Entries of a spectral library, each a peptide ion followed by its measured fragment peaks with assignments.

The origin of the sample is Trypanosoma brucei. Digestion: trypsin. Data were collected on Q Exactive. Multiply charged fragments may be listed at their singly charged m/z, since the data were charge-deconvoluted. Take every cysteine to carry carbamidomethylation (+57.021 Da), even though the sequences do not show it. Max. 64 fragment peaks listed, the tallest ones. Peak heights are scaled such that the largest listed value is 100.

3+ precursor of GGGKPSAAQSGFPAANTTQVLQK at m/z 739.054
- MZ=101.07; I=12; id=imm Q
- MZ=102.06; I=9
- MZ=110.07; I=4
- MZ=120.08; I=63; id=imm F
- MZ=129.07; I=4
- MZ=129.10; I=31; id=y1-H2O
- MZ=130.09; I=10; id=y1-NH3
- MZ=136.08; I=32
- MZ=141.10; I=14; id=internal-PA-CO
- MZ=147.11; I=16; id=y1
- MZ=159.08; I=4; id=internal-SA
- MZ=169.10; I=17; id=internal-PA
- MZ=175.12; I=10
- MZ=183.11; I=4
- MZ=186.12; I=12; id=internal-GK
- MZ=201.09; I=6
- MZ=201.12; I=8
- MZ=233.16; I=19
- MZ=240.10; I=3
- MZ=240.13; I=7; id=internal-PAA
- MZ=242.15; I=3; id=internal-LQ
- MZ=248.16; I=10
- MZ=254.15; I=4
- MZ=257.16; I=4; id=y2-H2O
- MZ=258.15; I=6; id=y2-NH3
- MZ=261.16; I=10
- MZ=300.12; I=3
- MZ=376.22; I=6
- MZ=388.25; I=3; id=y3
- MZ=412.21; I=3; id=b10-H2O^2+
- MZ=412.71; I=3; id=b10-H2O^2+ isotope
- MZ=440.72; I=5; id=b11-H2O^2+
- MZ=455.22; I=7; id=internal-PSAAQ
- MZ=489.30; I=8
- MZ=548.20; I=4
- MZ=555.29; I=4; id=b7
- MZ=560.28; I=6
- MZ=626.32; I=9; id=b8
- MZ=659.36; I=4; id=y12^2+
- MZ=660.37; I=5
- MZ=716.43; I=8; id=y6
- MZ=730.36; I=11
- MZ=754.38; I=5; id=b9
- MZ=771.47; I=8
- MZ=783.40; I=5
- MZ=790.37; I=3
- MZ=831.48; I=5
- MZ=875.40; I=3
- MZ=879.45; I=9
- MZ=896.47; I=6
- MZ=898.44; I=23; id=b11
- MZ=899.43; I=9
- MZ=918.42; I=6
- MZ=931.51; I=8; id=y8
- MZ=988.55; I=3
- MZ=1002.56; I=12; id=y9
- MZ=1043.47; I=3
- MZ=1045.50; I=20; id=b12
- MZ=1047.49; I=4
- MZ=1073.58; I=9; id=y10
- MZ=1085.51; I=9
- MZ=1152.63; I=6; id=y11-H2O
- MZ=1170.65; I=100; id=y11
- MZ=1477.73; I=31
Confidence: 0.99